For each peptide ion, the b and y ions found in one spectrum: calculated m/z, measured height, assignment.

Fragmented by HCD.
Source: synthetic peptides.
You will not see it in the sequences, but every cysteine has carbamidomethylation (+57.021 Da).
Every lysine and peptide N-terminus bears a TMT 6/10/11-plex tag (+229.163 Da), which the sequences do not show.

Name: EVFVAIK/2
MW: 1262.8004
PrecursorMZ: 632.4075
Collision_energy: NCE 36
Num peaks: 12
359.213 100 b_1
376.276 81 y_1
458.281 69 b_2
489.360 45 y_2
560.397 81 y_3
605.350 78 b_3
659.465 42 y_4
704.418 65 b_4
775.455 66 b_5
806.534 51 y_5
888.539 26 b_6
905.602 31 y_6

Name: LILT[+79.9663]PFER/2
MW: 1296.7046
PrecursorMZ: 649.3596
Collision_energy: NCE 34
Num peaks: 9
175.119 26 y_1
304.162 5 y_2
343.254 24 b_1
451.230 1 y_3
456.338 17 b_2
548.283 100 y_4
569.422 9 b_3
994.558 1 b_6
1123.600 1 b_7

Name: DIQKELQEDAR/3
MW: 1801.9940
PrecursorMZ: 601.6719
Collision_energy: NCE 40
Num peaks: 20
175.119 21 y_1
246.156 100 y_2
345.197 22 b_1
361.183 5 y_3
458.281 8 b_2
472.302 7 b_4^2
490.226 2 y_4
536.824 20 b_5^2
586.340 7 b_3
593.366 7 b_6^2
609.338 1 y_8^2
618.284 2 y_5
657.395 7 b_7^2
673.367 1 y_9^2
721.916 4 b_8^2
729.909 5 y_10^2
731.368 6 y_6
779.430 19 b_9^2
814.948 4 b_10^2
860.411 3 y_7

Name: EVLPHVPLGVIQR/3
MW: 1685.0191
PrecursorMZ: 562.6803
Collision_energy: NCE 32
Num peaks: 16
175.119 2 y_1
391.748 14 y_7^2
403.242 84 b_5^2
416.262 2 y_3
441.282 1 y_8^2
452.776 12 b_6^2
458.281 5 b_2
571.365 46 b_3
572.352 20 y_5
668.418 13 b_4
685.436 6 y_6
782.488 100 y_7
805.477 12 b_5
881.557 6 y_8
904.545 5 b_6
1018.616 1 y_9

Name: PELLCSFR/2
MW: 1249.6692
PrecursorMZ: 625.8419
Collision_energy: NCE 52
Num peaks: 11
175.119 62 y_1
322.187 10 y_2
327.223 1 b_1
409.219 9 y_3
456.266 100 b_2
569.250 5 y_4
569.350 52 b_3
682.334 2 y_5
682.434 12 b_4
795.418 4 y_6
842.464 1 b_5